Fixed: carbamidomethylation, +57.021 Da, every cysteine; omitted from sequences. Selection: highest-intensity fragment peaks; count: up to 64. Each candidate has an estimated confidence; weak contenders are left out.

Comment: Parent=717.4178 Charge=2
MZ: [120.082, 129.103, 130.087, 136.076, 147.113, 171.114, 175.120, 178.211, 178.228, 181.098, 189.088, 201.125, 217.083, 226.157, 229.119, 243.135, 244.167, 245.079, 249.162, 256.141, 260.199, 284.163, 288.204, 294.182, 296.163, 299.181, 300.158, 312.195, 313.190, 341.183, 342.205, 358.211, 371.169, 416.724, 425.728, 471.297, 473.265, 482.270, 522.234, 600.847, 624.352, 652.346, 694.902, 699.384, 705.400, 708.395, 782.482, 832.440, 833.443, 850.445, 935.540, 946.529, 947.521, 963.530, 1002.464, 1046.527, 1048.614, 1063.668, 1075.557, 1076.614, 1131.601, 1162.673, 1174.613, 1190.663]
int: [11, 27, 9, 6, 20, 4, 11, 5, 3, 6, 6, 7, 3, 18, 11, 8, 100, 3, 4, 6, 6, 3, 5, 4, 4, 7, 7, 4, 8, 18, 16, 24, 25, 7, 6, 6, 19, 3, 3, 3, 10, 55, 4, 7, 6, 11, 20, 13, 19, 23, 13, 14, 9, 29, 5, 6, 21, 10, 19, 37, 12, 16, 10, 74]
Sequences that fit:
- (+42.01)-GRDPALPTLLNPK, 65%
Peak labels: {"y1-H2O+": 129.103, "y1-NH3+": 130.087, "y1+": 147.113, "y2-H2O+": 226.157, "y2+": 244.167, "b2+": 256.141, "internal LPT-H2O": 294.182, "internal LPT": 312.195, "y3-NH3+": 341.183, "y3+": 358.211, "b3+": 371.169, "b8-H2O++": 416.724, "b8++": 425.728, "y4+": 471.297, "b9-H2O++": 473.265, "b9++": 482.270, "b5-NH3+": 522.234, "a6+": 624.352, "b6+": 652.346, "y7+": 782.482, "b8-H2O+": 832.440, "b8+": 850.445, "a9+": 935.540, "b9+": 963.530, "a10+": 1048.614, "y10+": 1063.668, "b10+": 1076.614, "a11+": 1162.673, "b11+": 1190.663}

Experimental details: Experimental condition: run type: standard; material: synthetic tryptic peptide pool. Spectra were acquired by HCD fragmentation; the instrument was Orbitrap Fusion ETD. Material: synthetic peptides.